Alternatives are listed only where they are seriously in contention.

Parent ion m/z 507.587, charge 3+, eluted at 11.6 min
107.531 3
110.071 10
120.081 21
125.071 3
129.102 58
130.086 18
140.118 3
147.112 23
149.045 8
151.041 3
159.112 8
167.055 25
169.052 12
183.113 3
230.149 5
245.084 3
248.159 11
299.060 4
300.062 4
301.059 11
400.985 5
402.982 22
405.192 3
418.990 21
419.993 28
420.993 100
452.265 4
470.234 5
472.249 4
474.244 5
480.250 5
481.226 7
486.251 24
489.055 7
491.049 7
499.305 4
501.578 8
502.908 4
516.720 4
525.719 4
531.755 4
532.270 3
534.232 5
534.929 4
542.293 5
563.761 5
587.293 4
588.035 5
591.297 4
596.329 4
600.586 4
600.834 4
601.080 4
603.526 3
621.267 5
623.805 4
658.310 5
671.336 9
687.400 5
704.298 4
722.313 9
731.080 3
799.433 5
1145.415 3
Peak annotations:
147.112 → y1 +K
248.159 → y2 +T
542.293 → y4 +FF
671.336 → y5 +E
799.433 → y6 +K
405.192 → b3 +RTM[Oxidation]
534.232 → b4 +E
621.267 → b5 +S
722.313 → b6 +T
563.761 → b9++ +KEF
129.102 → y1-H2O
130.086 → y1-NH3
230.149 → y2-H2O
470.234 → b4-CH4SO
658.310 → b6-CH4SO
704.298 → b6-H2O
481.226 → b8-H2O++
486.251 → precursor-CH4SO+++
501.578 → precursor-H2O+++
120.081 → Imm-F
Sequences that fit: {"RTM[Oxidation]ESTKEFFTK": "almost certain, 99%"}
Modifications: oxidation on M3 | Theoretical neutral mass: 1519.7341 Da | Intensity explained: 38% | Cleavages seen: 9 of 11 | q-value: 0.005 | Neutral mass: 1519.739 Da | Order not shown by the fragments: R1-M3

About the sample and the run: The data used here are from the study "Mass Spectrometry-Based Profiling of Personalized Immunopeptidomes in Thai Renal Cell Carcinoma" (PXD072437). Organism: Homo sapiens. Sample conditions: material: kidney tumour tissue; clinical group: renal cell carcinoma; extract: HLA class I immunopeptides (W6/32 immunoprecipitation); fraction: 2. No protease step here; the peptides were measured undigested. Spectra were acquired on Q Exactive HF.